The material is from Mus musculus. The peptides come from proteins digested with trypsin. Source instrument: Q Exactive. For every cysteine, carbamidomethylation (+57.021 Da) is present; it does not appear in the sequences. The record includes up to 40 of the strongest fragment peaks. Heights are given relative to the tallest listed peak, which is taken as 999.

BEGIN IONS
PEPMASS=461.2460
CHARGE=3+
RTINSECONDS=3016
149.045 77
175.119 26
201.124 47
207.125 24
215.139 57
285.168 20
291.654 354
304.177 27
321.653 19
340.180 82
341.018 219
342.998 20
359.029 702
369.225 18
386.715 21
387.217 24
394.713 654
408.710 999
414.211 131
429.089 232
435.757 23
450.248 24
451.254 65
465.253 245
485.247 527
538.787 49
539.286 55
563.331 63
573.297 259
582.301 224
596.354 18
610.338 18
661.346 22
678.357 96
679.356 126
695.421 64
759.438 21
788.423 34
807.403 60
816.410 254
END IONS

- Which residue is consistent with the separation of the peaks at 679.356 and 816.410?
  The spacing comes out at 137.054. That corresponds to histidine (H), residue mass 137.059.

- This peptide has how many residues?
  Length: 12 residues.

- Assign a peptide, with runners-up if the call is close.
  RQEAPPHIFSIS (almost certain, 99%)

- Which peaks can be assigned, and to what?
  285.168 = b2, 414.211 = b3, 485.247 = b4, 582.301 = b5, 291.654 = b5(2+), 679.356 = b6, 340.180 = b6(2+), 816.410 = b7, 408.710 = b7(2+), 465.253 = b8(2+), 538.787 = b9(2+), 201.124 = y2-18, 661.346 = b6-18, 573.297 = b10-18(2+), 788.423 = a7, 539.286 = b9(2+) iso1

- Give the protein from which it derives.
  Myosin-2 (Myh2, G3UW82), residues 148 to 159; number of other genes with the same peptide: 5.

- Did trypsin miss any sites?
  The chain stayed uncut after R1, which makes 1.

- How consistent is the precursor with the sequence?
  Error in ppm: +0.8 (calculated m/z 461.2456).